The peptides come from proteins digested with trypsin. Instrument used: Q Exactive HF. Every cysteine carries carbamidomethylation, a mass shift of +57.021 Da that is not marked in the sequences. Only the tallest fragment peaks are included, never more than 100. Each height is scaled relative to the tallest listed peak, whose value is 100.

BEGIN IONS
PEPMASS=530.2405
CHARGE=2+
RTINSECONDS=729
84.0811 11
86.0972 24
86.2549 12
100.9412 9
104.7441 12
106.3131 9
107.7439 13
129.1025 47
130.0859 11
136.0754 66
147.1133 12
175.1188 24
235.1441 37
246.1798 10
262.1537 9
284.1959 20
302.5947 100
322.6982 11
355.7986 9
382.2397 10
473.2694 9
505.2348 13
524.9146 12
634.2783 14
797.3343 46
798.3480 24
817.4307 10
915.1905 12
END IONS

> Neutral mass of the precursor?
1058.466 Da; that is (m/z − 1.00728) times 2.

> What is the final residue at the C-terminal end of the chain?
Residue: arginine (R).

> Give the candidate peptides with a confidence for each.
VYYENESR
Reliability: 0.99

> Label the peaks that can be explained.
175.12 → y1+
262.15 → y2+
505.23 → y4+
634.28 → y5+
797.33 → y6+
235.14 → a2+
136.08 → imm Y

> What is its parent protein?
Cullin-1 (ASPBRDRAFT_194556, A0A1L9UPP8), residues 229 to 236.

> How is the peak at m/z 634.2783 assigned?
What appears at m/z 634.2783 is y5+, namely the last 5 residues (ENESR), charge 1+.